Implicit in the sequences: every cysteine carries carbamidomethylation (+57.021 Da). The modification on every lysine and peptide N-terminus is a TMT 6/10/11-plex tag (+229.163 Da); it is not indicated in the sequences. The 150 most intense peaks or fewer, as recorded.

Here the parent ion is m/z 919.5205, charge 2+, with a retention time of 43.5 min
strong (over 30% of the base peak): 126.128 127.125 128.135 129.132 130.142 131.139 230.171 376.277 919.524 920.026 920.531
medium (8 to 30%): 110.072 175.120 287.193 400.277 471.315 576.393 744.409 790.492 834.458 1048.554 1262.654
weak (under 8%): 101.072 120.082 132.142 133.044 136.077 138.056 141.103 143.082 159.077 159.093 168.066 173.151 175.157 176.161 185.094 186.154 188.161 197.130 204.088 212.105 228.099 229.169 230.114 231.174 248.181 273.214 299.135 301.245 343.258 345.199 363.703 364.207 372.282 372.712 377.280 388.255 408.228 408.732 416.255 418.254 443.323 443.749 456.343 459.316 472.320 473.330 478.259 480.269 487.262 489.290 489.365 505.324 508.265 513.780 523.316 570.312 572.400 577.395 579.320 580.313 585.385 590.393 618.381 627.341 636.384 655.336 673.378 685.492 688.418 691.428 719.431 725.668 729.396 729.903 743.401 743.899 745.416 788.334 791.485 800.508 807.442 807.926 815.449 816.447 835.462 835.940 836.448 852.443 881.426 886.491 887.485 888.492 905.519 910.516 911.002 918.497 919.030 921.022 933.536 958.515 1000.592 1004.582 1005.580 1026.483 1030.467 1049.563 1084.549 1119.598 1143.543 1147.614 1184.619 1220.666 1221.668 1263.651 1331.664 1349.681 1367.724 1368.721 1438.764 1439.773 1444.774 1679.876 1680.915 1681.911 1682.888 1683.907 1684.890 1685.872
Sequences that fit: {"GLAFTDVDVDSIK": "very strong"}
Modifications: only the fixed ones
Chemical formula: C77[13C]8H138N16[15N]2O26
Theoretical neutral mass: 1837.0239 Da
Precursor mass error: +1.4 ppm
Cleavages seen: 12 of 12
Protein: Fibronectin (FN1, P02751)
Residues: 1728-1740
Organism: Homo sapiens
Neutral mass: 1837.026 Da
Order not fixed by the main ion series: none
Identified fragments: 126.128 is tag reporter, 131.139 is tag reporter, 129.132 is tag reporter, 127.125 is tag reporter, 230.171 is tag ion, 128.135 is tag reporter, 919.524 is p 2+, 130.142 is tag reporter, 376.277 is y1, 920.026 is p 2+ iso1, 920.531 is p 2+ iso2, 576.393 is y3, 834.458 is b6, 1048.554 is b8, 400.277 is b2, 471.315 is b3, 287.193 is b1, 1262.654 is b10, 790.492 is y5, 835.462 is b6 iso1, 618.381 is b4, 372.282 is a2, 377.280 is y1 iso1, 1004.582 is y7, 1049.563 is b8 iso1, 577.395 is y3 iso1, 691.428 is y4, 231.174 is tag ion iso1, 120.082 is imm F, 1220.666 is y9, 489.365 is y2, 1263.651 is b10 iso1, 719.431 is b5, 1331.664 is b11-H2O, 905.519 is y6, 933.536 is b7, 1119.598 is y8, 1367.724 is y10, 443.323 is a3, 910.516 is p-H2O 2+, 1349.681 is b11, 472.320 is b3 iso1, 132.142 is tag reporter iso1, 1221.668 is y9 iso1, 1438.764 is y11, 1444.774 is b12-H2O, 1439.773 is y11 iso1, 1005.580 is y7 iso1, 911.002 is p-NH3 2+, 1147.614 is b9, 1368.721 is y10 iso1

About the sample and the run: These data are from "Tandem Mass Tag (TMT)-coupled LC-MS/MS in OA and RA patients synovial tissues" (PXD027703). Sample from Homo sapiens. Recorded for this sample: run type: fraction series; material: synovial tissue; mixed groups: rheumatoid arthritis pools and osteoarthritis pools; extract: high pH reversed-phase peptide fraction. enzyme=trypsin. Spectra were acquired by HCD fragmentation; the instrument was Q Exactive.